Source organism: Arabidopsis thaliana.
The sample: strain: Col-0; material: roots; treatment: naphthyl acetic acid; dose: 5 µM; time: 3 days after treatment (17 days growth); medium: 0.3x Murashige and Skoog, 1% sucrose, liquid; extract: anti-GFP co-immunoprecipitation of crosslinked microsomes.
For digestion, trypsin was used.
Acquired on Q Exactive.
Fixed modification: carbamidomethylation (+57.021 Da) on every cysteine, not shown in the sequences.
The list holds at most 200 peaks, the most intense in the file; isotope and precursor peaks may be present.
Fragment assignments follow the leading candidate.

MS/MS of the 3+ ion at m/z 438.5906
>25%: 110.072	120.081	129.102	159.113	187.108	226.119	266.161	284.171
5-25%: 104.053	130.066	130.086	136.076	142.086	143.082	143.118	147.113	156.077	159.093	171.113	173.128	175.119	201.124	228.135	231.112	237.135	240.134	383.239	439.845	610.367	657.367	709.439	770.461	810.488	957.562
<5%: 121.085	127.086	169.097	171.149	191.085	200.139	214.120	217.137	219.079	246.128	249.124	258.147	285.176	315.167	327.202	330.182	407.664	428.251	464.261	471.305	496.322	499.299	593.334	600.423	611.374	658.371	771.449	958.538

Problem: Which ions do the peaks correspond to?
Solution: 110.072 (immonium H); 120.081 (immonium F); 121.085 (immonium F isotope); 129.102 (y1-H2O); 130.086 (y1-NH3); 143.118 (a2); 147.113 (y1); 159.113 (internal SV-CO); 169.097 (internal SV-H2O); 171.113 (b2); 173.128 (internal TV-CO); 187.108 (internal SV); 200.139 (internal NL-CO); 201.124 (internal TV); 214.120 (internal VN); 228.135 (internal NL); 231.112 (internal FT-H2O); 237.135 (internal VH); 240.134 (b3-H2O); 249.124 (internal FT); 258.147 (b3); 266.161 (y2-H2O); 284.171 (y2); 285.176 (y2 isotope); 315.167 (internal TVN); 327.202 (internal VNL); 383.239 (y3); 428.251 (internal TVNL); 464.261 (internal NLVH); 496.322 (y4); 593.334 (y5-NH3); 610.367 (y5); 611.374 (y5 isotope); 709.439 (y6); 810.488 (y7); 957.562 (y8)

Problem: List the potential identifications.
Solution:
  LGSVFTVNLVHK (firm)

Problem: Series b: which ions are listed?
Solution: b2 and b3.